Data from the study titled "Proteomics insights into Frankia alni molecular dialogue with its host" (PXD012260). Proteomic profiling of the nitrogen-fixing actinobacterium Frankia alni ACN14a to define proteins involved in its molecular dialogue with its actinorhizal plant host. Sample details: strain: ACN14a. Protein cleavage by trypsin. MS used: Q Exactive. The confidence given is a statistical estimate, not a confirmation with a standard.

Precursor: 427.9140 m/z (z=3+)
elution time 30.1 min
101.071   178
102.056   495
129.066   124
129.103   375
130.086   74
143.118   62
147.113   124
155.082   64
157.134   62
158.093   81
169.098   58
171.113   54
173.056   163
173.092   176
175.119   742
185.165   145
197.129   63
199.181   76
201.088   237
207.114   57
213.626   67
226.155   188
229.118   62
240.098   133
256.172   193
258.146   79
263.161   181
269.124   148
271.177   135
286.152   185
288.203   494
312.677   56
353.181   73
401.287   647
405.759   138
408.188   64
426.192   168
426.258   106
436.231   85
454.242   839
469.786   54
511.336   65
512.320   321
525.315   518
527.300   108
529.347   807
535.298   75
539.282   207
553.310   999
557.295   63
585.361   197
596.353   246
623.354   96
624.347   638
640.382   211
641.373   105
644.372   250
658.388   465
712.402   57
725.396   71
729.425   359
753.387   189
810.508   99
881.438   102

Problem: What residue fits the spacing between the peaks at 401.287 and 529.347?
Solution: A gap of 128.060 fits glutamine (Q), residue mass 128.059.

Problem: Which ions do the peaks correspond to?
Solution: 175.119 is y1 +R, 288.203 is y2 +I, 401.287 is y3 +L, 529.347 is y4 +Q, 658.388 is y5 +E, 729.425 is y6 +A, 286.152 is b2 +ER, 454.242 is b4 +PA, 553.310 is b5 +V, 624.347 is b6 +A, 312.677 is b6++, 753.387 is b7 +E, 158.093 is y1-NH3, 271.177 is y2-NH3, 511.336 is y4-H2O, 512.320 is y4-NH3, 640.382 is y5-H2O, 712.402 is y6-NH3, 269.124 is b2-NH3, 436.231 is b4-H2O, 535.298 is b5-H2O, 102.056 is a1, 525.315 is a5, 596.353 is a6, 725.396 is a7, 143.118 is int. AV-CO, 169.098 is int. PA, 171.113 is int. AV, 173.092 is int. AE-CO, 201.088 is int. AE, 101.071 is imm(Q)

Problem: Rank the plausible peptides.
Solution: ERPAVAEQLIR
Match confidence: very strong, 99%
Other contenders: none found

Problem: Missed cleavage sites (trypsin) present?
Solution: No missed cleavages.